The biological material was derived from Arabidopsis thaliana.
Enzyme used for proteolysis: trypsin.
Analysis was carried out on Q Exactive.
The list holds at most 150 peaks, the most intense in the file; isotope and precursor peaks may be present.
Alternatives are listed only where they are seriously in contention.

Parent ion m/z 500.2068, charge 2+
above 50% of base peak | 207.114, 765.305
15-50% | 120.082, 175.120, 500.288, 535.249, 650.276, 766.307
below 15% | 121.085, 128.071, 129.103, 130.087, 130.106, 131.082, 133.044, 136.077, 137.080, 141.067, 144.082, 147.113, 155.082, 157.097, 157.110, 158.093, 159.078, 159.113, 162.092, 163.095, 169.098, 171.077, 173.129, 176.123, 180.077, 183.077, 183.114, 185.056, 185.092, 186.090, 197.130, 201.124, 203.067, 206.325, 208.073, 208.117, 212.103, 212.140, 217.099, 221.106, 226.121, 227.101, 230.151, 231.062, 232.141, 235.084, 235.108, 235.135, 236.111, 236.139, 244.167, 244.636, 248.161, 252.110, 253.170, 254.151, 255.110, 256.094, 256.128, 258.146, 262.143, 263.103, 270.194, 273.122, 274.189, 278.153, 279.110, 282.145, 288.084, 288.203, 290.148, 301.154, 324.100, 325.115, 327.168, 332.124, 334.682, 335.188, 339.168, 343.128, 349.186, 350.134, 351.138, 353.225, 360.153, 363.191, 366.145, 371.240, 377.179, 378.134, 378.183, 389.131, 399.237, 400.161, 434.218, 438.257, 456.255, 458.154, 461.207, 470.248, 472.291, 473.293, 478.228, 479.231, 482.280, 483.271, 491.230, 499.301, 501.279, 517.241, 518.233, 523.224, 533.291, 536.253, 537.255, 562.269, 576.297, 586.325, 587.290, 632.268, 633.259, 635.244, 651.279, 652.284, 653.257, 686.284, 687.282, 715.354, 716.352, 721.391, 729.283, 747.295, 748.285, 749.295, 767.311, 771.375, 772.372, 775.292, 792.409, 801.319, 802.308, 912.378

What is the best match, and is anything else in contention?
SFDDGTSDR
Reliability: very high, 99%

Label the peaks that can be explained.
120.082  imm(F)
121.085  imm(F) M+1
131.082  int GT-CO
141.067  int GT-H2O
157.110  y1-H2O
158.093  y1-NH3
159.078  int GT
175.120  y1
176.123  y1 M+1
185.056  int SD-H2O
203.067  int SD
207.114  a2
208.117  a2 M+1
217.099  b2-H2O
231.062  int DD
235.108  b2
236.111  b2 M+1
263.103  int FD
273.122  y2-NH3
288.084  int DDG
290.148  y2
332.124  b3-H2O
350.134  b3
351.138  b3 M+1
360.153  y3-NH3
377.179  y3
378.134  int FDD
378.183  y3 M+1
389.131  int DDGT
478.228  y4
479.231  y4 M+1
517.241  y5-H2O
535.249  y5
536.253  y5 M+1
537.255  y5 M+2
632.268  y6-H2O
650.276  y6
651.279  y6 M+1
652.284  y6 M+2
747.295  y7-H2O
748.285  y7-NH3
749.295  y7-NH3 M+1
765.305  y7
766.307  y7 M+1
767.311  y7 M+2
912.378  y8

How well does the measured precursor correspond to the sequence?
The computed m/z is 500.2043; the error is therefore +4.9 ppm.

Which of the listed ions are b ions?
b2 and b3.

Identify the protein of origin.
Large ribosomal subunit protein eL27y (RPL27B, Q8LCL3), residues 28 to 36.